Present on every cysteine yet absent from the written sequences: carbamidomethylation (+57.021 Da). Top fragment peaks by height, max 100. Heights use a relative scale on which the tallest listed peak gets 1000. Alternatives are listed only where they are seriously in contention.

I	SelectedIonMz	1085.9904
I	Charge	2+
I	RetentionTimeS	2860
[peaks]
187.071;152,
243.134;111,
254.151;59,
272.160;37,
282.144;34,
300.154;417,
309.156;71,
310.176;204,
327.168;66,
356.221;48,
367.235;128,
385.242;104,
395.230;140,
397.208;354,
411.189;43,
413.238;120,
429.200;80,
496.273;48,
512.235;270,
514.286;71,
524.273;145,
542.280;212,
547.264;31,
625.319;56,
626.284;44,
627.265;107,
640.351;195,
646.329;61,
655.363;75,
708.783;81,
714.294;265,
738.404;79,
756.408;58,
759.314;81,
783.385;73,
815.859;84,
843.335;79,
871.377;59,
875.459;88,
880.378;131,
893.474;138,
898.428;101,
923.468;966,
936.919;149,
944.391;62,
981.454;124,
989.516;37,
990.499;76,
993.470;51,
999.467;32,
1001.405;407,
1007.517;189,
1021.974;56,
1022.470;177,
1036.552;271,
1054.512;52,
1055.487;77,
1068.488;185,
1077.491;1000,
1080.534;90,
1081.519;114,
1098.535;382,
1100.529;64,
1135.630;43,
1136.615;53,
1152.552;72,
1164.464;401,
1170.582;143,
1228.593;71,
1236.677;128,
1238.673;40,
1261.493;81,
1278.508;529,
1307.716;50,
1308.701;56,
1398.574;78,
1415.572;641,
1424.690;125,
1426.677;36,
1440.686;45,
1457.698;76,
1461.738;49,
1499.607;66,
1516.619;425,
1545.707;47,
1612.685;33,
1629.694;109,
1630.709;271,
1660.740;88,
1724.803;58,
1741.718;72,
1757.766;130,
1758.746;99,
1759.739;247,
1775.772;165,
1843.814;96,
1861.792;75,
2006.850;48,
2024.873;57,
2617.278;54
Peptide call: EGLIELTHNYGTESDDSYK
Probability: 0.99
Lower-ranked matches: nothing close
PTMs: none
Formula: C93H139N23O37
Precursor error: -1.8 ppm
Matched intensity: 58%
Protein: Lactoylglutathione lyase (SMACR_03451, A0A8S8ZWS3)
Protein positions: 108-126
Taxon: Sordaria macrospora
Observed mass: 2169.966 Da
Order taken from the database: E1-G2
Peaks accounted for: 187.071 -> b2 | 243.134 -> internal-IE | 272.160 -> a3 | 282.144 -> b3-18 | 300.154 -> b3 | 310.176 -> y2 | 356.221 -> internal-LIE | 385.242 -> a4 | 395.230 -> b4-18 | 397.208 -> y3 | 413.238 -> b4 | 512.235 -> y4 | 514.286 -> a5 | 524.273 -> b5-18 | 542.280 -> b5 | 627.265 -> y5 | 655.363 -> b6 | 714.294 -> y6 | 738.404 -> b7-18 | 756.408 -> b7 | 843.335 -> y7 | 875.459 -> b8-18 | 893.474 -> b8 | 944.391 -> y8 | 989.516 -> b9-18 | 990.499 -> b9-17 | 1001.405 -> y9 | 1007.517 -> b9 | 1077.491 -> precursor-17^2+ | 1152.552 -> b10-18 | 1164.464 -> y10 | 1170.582 -> b10 | 1261.493 -> y11-17 | 1278.508 -> y11 | 1415.572 -> y12 | 1457.698 -> b13 | 1499.607 -> y13-17 | 1516.619 -> y13 | 1612.685 -> y14-17 | 1629.694 -> y14 | 1741.718 -> y15-17 | 1757.766 -> b16-17 | 1758.746 -> y15 | 1843.814 -> b17-18 | 1861.792 -> b17 | 2006.850 -> b18-18 | 2024.873 -> b18

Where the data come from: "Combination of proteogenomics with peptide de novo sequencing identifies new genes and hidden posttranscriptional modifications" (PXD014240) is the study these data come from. Origin (species): Sordaria macrospora. The sample: strain: R19027 (wild type); genotype: wild type; genome: PRJNA391581; material: mycelium; time: 7 days; medium: BMM liquid medium; method: trypsin digestion, pH 8. Proteins were digested with trypsin.